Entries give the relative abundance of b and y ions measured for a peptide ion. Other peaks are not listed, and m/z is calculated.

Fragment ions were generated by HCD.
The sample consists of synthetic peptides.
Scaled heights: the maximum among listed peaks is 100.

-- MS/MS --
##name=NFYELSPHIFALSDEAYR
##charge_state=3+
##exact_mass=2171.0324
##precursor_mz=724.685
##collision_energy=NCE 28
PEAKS
955.968 ... 100% (y16++)
709.857 ... 30% (y12++)
874.436 ... 30% (y15++)
1071.510 ... 25% (y9)
661.330 ... 18% (y11++)
262.119 ... 18% (b2)
809.915 ... 15% (y14++)
753.373 ... 13% (y13++)
740.321 ... 11% (y6)
425.182 ... 10% (b3)
924.442 ... 10% (y8)
853.405 ... 9% (y7)
1184.595 ... 8% (y10)
1418.706 ... 7% (y12)
538.262 ... 6% (y4)
175.119 ... 4% (y1)
653.289 ... 3% (y5)
554.225 ... 3% (b4)
1321.654 ... 3% (y11)
409.219 ... 1% (y3)
1029.502 ... 1% (y17++)
494.730 ... 1% (b8++)

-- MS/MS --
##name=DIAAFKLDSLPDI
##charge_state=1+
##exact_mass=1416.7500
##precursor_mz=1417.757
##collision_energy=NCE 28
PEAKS
1074.583 ... 100% (b10)
874.467 ... 57% (b8)
371.193 ... 53% (b4)
759.440 ... 49% (b7)
518.261 ... 33% (b5)
961.499 ... 32% (b9)
300.155 ... 19% (b3)
646.356 ... 16% (b6)
1286.663 ... 15% (b12)
900.504 ... 13% (y8)
1047.572 ... 10% (y9)
229.118 ... 6% (b2)
344.182 ... 6% (y3)
1302.730 ... 5% (y12)
1171.636 ... 5% (b11)
1189.646 ... 4% (y11)
1118.609 ... 4% (y10)

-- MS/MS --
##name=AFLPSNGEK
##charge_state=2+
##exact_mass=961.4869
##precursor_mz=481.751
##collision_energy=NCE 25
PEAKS
631.305 ... 100% (y6)
219.113 ... 55% (b2)
744.389 ... 33% (y7)
372.698 ... 17% (y7++)
316.156 ... 15% (y6++)
332.197 ... 7% (b3)
147.113 ... 7% (y1)
534.252 ... 4% (y5)
446.232 ... 2% (y8++)